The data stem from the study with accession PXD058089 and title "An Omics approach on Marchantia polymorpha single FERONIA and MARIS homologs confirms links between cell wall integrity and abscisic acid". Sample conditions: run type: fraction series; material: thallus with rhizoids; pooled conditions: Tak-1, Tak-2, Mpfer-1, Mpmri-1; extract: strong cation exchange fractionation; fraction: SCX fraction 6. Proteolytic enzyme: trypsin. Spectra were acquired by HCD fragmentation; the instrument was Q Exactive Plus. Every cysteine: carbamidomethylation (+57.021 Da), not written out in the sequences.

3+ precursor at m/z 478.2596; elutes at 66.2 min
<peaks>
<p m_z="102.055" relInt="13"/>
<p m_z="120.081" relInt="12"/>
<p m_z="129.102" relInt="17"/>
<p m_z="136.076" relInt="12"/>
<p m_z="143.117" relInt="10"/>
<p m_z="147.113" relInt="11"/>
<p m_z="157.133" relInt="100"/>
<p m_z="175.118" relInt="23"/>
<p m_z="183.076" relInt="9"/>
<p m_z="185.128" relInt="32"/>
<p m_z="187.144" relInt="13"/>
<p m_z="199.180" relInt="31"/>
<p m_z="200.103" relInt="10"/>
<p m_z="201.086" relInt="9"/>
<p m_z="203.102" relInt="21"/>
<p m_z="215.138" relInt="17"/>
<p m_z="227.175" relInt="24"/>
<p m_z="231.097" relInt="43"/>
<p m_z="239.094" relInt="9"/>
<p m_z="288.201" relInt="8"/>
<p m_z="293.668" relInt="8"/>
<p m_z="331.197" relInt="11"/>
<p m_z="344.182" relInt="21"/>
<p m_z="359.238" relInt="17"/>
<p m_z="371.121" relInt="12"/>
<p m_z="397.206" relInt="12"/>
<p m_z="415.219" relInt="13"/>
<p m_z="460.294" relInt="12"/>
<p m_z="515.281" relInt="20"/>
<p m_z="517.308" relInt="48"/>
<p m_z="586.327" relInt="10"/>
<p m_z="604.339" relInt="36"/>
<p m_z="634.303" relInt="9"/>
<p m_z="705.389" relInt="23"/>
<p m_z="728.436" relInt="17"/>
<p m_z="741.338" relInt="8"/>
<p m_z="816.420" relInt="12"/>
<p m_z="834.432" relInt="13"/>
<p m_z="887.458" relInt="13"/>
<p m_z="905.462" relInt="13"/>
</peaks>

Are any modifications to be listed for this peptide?
No, nothing to report.

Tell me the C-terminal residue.
Arginine, symbol R.

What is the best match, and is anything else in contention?
1) AITELAETSGTALR (confidence 0.99)

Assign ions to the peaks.
mz,ion
102.055,imm E
157.133,a2
175.118,y1
183.076,int AE-H2O
185.128,b2
187.144,int IT-CO
201.086,int AE
203.102,int TE-CO
215.138,int IT
231.097,int TE
288.201,y2
293.668,y6-H2O²⁺
344.182,int ITE
359.238,y3
397.206,b4-H2O
415.219,b4
460.294,y4
517.308,y5
586.327,y6-H2O
604.339,y6
705.389,y7
816.420,y8-H2O
834.432,y8
887.458,y9-H2O
905.462,y9

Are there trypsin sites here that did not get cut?
Count: 0.

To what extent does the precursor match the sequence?
Calculation gives m/z 478.2596, hence an error of 0.0 ppm.

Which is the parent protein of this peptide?
glycerol-3-phosphate 1-O-acyltransferase (AXG93_2402s1280, A0A176VTE1), residues 78 to 91 (other genes whose proteins hold it: 1).